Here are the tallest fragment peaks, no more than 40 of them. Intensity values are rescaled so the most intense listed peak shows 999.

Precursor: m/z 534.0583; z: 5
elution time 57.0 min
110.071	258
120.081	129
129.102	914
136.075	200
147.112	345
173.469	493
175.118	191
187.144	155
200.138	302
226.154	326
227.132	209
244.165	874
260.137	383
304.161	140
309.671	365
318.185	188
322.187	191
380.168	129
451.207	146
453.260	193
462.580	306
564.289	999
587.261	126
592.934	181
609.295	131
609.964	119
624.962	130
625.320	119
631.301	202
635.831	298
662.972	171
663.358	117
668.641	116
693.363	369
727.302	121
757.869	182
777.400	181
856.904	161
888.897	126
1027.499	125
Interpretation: LAHGGQVNLDM(+15.99)EDHRDEDFVKPK - 90%
Modifications: oxidation on M11
Chemical formula: C113H176N34O39S
Cleavages seen: 9 of 22
Protein's organism: Homo sapiens
Explained peaks: 564.29 b6, 129.10 y1-H2O, 244.17 y2, 147.11 y1, 226.15 y2-H2O, 635.83 y10++, 110.07 imm(H), 322.19 b3, 757.87 y12++, 592.93 y14+++, 777.40 b8, 120.08 imm(F), 380.17 internal HGGQ, 888.90 y14++, 663.36 b7, 668.64 y16+++

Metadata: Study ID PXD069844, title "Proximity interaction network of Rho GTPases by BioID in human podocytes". The sample was obtained from Homo sapiens. The sample: material: immortalized podocytes, streptavidin pulldown; treatment: BioID bait Cdc42; genotype: wild type. Proteolysis: trypsin. MS instrument: Orbitrap Fusion.